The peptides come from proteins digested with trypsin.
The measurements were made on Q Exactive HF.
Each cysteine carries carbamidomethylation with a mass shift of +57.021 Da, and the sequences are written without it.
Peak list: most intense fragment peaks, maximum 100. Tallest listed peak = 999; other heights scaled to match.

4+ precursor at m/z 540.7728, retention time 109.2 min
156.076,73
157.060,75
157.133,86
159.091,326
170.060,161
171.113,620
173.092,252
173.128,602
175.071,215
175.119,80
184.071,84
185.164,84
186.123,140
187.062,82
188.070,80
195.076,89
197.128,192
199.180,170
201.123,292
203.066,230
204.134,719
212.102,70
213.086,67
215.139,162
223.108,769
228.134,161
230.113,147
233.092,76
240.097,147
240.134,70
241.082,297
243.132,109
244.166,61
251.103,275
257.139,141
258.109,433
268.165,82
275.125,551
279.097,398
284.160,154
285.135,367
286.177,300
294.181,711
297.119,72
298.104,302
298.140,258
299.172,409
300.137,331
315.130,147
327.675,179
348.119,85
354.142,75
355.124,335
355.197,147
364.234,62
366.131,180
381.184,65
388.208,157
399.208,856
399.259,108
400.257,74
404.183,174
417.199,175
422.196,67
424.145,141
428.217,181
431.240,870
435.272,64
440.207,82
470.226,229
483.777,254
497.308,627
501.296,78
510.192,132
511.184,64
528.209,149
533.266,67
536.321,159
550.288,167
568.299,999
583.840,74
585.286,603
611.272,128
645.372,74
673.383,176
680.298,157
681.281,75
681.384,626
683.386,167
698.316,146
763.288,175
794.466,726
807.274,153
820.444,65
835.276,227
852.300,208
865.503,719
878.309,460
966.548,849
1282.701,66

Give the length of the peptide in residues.
20 residues in total.

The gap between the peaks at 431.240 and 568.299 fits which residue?
The gap equals 137.059 and corresponds to histidine (H), which has a residue mass of 137.059.

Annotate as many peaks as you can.
294.181 y2 +FK; 431.240 y3 +H; 568.299 y4 +H; 681.384 y5 +I; 794.466 y6 +L; 865.503 y7 +A; 966.548 y8 +T; 483.777 y8 2+; 583.840 y10 2+ +SL; 171.113 b2 +AV; 299.172 b3 +Q; 428.217 b4 +E; 550.288 y4-H2O; 611.272 b7-H2O; 698.316 b8-H2O; 268.165 internal-LTA-H2O; 286.177 internal-LTA; 297.119 internal-QEG-H2O; 315.130 internal-QEG; 348.119 internal-SYD-H2O; 364.234 internal-LIH; 366.131 internal-SYD; 388.208 internal-IHH; 399.259 internal-LTAL; 417.199 internal-DSLT; 422.196 internal-HHF; 435.272 internal-ALIH; 501.296 internal-LIHH

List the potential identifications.
AVQEGGSSYDSLTALIHHFK (confidence 0.99)